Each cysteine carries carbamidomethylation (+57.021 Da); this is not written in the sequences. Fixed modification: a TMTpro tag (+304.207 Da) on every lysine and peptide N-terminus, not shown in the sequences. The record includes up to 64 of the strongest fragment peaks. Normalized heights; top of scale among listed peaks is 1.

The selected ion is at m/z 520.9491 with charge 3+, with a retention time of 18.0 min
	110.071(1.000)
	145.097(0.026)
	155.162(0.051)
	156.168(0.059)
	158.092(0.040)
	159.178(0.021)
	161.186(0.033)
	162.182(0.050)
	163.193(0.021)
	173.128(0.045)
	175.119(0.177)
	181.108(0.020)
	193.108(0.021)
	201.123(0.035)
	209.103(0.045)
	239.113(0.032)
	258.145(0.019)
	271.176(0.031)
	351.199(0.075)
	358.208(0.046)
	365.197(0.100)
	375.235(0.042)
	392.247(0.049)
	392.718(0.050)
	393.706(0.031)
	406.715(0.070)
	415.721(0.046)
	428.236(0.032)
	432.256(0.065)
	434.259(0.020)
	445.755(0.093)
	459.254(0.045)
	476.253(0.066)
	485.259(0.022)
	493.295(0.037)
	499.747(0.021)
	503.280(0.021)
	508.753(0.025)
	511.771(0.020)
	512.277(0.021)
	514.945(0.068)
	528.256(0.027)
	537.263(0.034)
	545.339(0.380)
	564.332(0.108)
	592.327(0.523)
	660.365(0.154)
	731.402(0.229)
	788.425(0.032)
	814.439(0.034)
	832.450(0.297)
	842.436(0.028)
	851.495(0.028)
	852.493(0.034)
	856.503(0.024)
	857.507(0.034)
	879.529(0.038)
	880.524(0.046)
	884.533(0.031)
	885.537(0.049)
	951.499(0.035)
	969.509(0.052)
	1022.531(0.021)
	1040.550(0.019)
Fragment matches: 175.12 y1 +R, 375.24 y3 +SI, 545.34 y5 +GI, 660.37 y6 +D, 731.40 y7 +A, 832.45 y8 +T, 969.51 y9 +H, 485.26 y9 2+, 1040.55 y10 +A, 392.25 b1 +S, 592.33 b3 +EA, 365.20 b4 2+ +H, 415.72 b5 2+ +T, 508.75 b7 2+ +AD, 537.26 b8 2+ +G, 158.09 y1-NH3, 271.18 y2-NH3, 358.21 y3-NH3, 814.44 y8-H2O, 951.50 y9-H2O, 476.25 y9-H2O 2+, 1022.53 y10-H2O, 511.77 y10-H2O 2+, 503.28 b2-H2O, 406.72 b5-H2O 2+, 499.75 b7-H2O 2+, 528.26 b8-H2O 2+, 493.30 a2, 564.33 a3, 514.95 precursor-H2O 3+, 173.13 internal-IS-CO, 181.11 internal-AH-CO, 201.12 internal-IS, 209.10 internal-AH, 239.11 internal-HT, 258.15 internal-GIS, 110.07 immonium H, 512.28 y10-H2O 2+ isotope
Putative peptide: SEAHTADGISIR (prob. 0.99)
Modified residues: only the fixed ones
Formula: C59[13C]7H110N18[15N]2O23
Calculated mass: 1559.8228 Da
Precursor mass error: +1.7 ppm
Protein match: DNA ligase 3 (LIG3, P49916)
Organism: Homo sapiens
Observed mass: 1559.825 Da

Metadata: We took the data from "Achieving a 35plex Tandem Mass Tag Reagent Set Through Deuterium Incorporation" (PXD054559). Origin (species): Homo sapiens. The sample: material: cells. Proteolytic enzyme: trypsin. These are HCD spectra.